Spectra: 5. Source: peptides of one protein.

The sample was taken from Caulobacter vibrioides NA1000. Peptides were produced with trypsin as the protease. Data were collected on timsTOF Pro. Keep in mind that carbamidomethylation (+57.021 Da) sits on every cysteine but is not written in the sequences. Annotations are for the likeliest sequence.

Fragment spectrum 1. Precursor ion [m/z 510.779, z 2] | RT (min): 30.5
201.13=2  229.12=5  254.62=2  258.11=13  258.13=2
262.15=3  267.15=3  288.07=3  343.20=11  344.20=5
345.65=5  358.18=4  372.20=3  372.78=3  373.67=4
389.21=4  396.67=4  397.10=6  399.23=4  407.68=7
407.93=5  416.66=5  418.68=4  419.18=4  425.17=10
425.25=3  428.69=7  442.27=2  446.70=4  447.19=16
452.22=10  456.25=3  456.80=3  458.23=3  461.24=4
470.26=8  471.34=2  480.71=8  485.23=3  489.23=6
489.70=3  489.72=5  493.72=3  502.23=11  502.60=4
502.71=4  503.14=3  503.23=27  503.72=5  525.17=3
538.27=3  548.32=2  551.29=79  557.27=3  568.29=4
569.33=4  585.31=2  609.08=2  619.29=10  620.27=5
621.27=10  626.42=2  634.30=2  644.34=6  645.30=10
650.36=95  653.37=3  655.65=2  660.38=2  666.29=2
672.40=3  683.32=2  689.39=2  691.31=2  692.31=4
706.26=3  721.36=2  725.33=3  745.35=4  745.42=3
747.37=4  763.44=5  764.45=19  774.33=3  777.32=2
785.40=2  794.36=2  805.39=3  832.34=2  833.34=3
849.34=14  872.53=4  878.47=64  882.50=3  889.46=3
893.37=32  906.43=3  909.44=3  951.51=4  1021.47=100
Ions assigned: {"262.15": "y(2)", "452.22": "y(3)", "551.29": "y(4)", "650.36": "y(5)", "763.44": "y(6)", "878.47": "y(7)", "258.11": "b(3)", "470.26": "b(5)", "569.33": "b(6)", "267.15": "y(4)-H2O++", "745.42": "y(6)-H2O", "442.27": "a(5)"}
Candidate: AADLVVW[Trp->Kynurenin]SR - good, 90%

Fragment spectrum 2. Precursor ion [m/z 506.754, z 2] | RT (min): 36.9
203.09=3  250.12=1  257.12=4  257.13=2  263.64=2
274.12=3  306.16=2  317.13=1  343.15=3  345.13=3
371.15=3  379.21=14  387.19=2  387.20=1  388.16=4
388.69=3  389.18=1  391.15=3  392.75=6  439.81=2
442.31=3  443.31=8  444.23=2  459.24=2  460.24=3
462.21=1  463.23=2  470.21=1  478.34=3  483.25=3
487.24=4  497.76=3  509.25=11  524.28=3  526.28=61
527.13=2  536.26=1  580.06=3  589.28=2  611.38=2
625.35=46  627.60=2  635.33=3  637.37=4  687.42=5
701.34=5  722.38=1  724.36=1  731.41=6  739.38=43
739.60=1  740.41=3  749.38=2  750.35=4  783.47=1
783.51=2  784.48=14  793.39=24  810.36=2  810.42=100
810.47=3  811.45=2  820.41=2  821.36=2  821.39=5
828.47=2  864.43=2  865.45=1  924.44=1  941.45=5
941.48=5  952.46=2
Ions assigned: {"379.21": "y(3)", "526.28": "y(4)", "263.64": "y(4)++", "625.35": "y(5)", "739.38": "y(6)", "810.42": "y(7)", "941.45": "y(8)", "203.09": "b(2)", "274.12": "b(3)", "388.16": "b(4)", "487.24": "b(5)", "509.25": "y(4)-NH3", "722.38": "y(6)-NH3", "793.39": "y(7)-NH3", "924.44": "y(8)-NH3", "470.21": "b(5)-NH3", "821.36": "b(8)-NH3", "459.24": "a(5)", "497.76": "precursor-H2O++", "317.13": "internal MAN"}
Candidate: AMANVFGFR - firm, 99%

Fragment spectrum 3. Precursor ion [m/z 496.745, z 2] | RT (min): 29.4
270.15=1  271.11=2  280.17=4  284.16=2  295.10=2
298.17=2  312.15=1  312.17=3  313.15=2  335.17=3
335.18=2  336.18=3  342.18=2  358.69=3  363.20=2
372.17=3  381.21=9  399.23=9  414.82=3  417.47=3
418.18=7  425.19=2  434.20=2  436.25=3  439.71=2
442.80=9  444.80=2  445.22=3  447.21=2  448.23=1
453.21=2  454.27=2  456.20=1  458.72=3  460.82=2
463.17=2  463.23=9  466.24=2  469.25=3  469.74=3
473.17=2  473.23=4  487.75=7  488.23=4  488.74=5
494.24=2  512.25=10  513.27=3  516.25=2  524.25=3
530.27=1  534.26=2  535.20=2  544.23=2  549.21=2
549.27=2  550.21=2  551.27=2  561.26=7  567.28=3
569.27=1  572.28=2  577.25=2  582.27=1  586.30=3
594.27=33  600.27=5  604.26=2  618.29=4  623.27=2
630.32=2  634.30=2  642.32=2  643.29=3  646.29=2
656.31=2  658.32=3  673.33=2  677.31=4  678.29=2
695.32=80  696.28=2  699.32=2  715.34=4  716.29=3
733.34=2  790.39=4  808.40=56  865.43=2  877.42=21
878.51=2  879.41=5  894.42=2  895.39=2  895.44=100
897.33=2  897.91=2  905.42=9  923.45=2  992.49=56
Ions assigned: {"335.17": "y(3)", "463.23": "y(4)", "594.27": "y(5)", "695.32": "y(6)", "808.40": "y(7)", "895.44": "y(8)", "448.23": "y(8)++", "298.17": "b(3)", "399.23": "b(4)", "530.27": "b(5)", "658.32": "b(6)", "715.34": "b(7)", "445.22": "y(4)-H2O", "577.25": "y(5)-NH3", "677.31": "y(6)-H2O", "678.29": "y(6)-NH3", "790.39": "y(7)-H2O", "877.42": "y(8)-H2O", "439.71": "y(8)-NH3++", "280.17": "b(3)-H2O", "381.21": "b(4)-H2O", "512.25": "b(5)-H2O", "630.32": "a(6)", "487.75": "precursor-H2O++", "488.23": "precursor-NH3++", "992.49": "precursor", "418.18": "internal TMQG"}
Candidate: PSLTMQGMK - firm, 99%

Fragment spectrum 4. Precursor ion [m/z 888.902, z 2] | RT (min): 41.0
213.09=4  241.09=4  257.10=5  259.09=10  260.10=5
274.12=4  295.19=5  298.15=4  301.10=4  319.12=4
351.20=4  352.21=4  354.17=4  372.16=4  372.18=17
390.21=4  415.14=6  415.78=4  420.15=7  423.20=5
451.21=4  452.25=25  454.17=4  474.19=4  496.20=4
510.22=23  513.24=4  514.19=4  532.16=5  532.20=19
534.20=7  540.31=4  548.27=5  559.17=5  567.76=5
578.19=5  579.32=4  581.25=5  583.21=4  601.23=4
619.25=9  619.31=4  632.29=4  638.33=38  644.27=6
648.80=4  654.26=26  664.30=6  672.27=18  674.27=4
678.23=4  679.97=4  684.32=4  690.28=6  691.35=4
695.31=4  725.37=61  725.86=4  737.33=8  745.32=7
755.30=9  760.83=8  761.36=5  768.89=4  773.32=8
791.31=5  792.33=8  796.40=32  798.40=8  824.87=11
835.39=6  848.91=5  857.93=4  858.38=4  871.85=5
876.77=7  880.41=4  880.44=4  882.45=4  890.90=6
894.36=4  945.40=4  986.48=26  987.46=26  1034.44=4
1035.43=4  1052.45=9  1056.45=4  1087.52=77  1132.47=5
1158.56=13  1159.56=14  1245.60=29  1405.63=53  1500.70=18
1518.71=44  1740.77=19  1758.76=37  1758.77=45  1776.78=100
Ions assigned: {"351.20": "y(3)", "452.25": "y(4)", "638.33": "y(5)", "725.37": "y(6)", "796.40": "y(7)", "986.48": "y(8)", "1087.52": "y(9)", "1158.56": "y(10)", "1245.60": "y(11)", "1405.63": "y(12)", "1518.71": "y(13)", "259.09": "b(2)", "372.18": "b(3)", "532.20": "b(4)", "619.25": "b(5)", "690.28": "b(6)", "791.31": "b(7)", "1052.45": "b(9)", "1500.70": "y(13)-H2O", "241.09": "b(2)-H2O", "354.17": "b(3)-H2O", "514.19": "b(4)-H2O", "601.23": "b(5)-H2O", "672.27": "b(6)-H2O", "773.32": "b(7)-H2O", "1034.44": "b(9)-H2O", "1776.78": "precursor", "1159.56": "y(10) isotope"}
Candidate: EEICSATW[Trp->Kynurenin]ASWTGFK - good, 90%

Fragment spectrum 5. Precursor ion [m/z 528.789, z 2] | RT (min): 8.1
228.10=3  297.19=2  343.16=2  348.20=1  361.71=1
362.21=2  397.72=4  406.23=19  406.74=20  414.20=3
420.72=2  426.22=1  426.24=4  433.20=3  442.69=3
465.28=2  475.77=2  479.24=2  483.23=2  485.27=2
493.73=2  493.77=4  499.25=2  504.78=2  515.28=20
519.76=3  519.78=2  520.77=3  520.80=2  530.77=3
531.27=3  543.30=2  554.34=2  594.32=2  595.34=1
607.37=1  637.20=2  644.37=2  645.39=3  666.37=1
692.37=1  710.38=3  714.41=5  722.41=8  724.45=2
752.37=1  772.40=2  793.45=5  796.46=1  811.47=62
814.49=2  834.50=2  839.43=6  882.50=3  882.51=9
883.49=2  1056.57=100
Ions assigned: {"515.28": "y(5)", "714.41": "y(7)", "811.47": "y(8)", "406.23": "y(8)++", "882.50": "y(9)", "485.27": "y(10)++", "343.16": "b(4)", "414.20": "b(5)", "710.38": "b(8)", "839.43": "b(9)", "793.45": "y(8)-H2O", "397.72": "y(8)-NH3++", "228.10": "b(3)-H2O", "692.37": "b(8)-H2O", "519.78": "precursor-H2O++", "1056.57": "precursor", "297.19": "internal PAK", "465.28": "internal PAKPA", "594.32": "internal PAKPAE"}
Candidate: SSAPAKPAEKA - firm, 99%

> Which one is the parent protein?
Imidazolonepropionase related amidohydrolase (CCNA_02050, A0A0H3C824).

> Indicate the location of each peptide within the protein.
SSAPAKPAEKA (32-42), PSLTMQGMK (203-211), AMANVFGFR (241-249), EEICSATWASWTGFK (340-354), AADLVVWSR (437-445).

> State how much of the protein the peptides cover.
That is 53 of 489 residues, so 11%.